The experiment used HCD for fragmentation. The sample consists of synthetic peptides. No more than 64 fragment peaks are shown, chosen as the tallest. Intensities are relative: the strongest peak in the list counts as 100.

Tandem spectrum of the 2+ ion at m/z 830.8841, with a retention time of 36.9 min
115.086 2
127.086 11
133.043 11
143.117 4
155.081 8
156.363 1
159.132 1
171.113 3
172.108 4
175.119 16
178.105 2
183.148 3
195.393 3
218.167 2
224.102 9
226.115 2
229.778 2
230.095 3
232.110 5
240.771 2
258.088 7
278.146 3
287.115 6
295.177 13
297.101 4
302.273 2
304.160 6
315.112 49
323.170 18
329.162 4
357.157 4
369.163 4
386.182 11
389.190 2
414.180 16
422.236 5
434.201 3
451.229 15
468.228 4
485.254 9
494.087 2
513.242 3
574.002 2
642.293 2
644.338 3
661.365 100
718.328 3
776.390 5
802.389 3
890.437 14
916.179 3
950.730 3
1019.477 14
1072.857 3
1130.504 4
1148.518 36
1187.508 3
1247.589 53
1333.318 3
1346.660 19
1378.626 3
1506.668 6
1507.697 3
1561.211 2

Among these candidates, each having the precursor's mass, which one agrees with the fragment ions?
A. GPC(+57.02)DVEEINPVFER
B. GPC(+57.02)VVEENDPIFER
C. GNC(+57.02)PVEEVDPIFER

B, GPC(+57.02)VVEENDPIFER.

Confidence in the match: high, 99%
Assigned peaks: 175.119 [y1+] | 304.160 [y2+] | 451.229 [y3+] | 661.365 [y5+] | 776.390 [y6+] | 890.437 [y7+] | 1019.477 [y8+] | 1148.518 [y9+] | 1247.589 [y10+] | 1346.660 [y11+] | 1506.668 [y12+] | 155.081 [b2+] | 315.112 [b3+] | 414.180 [b4+] | 513.242 [b5+] | 642.293 [b6+] | 434.201 [y3-NH3+] | 644.338 [y5-NH3+] | 1130.504 [y9-H2O+] | 297.101 [b3-H2O+] | 127.086 [a2+] | 287.115 [a3+] | 386.182 [a4+] | 485.254 [a5+] | 230.095 [int. PC(+57.02)-CO] | 258.088 [int. PC(+57.02)] | 357.157 [int. PC(+57.02)V] | 133.043 [imm(C(cam))]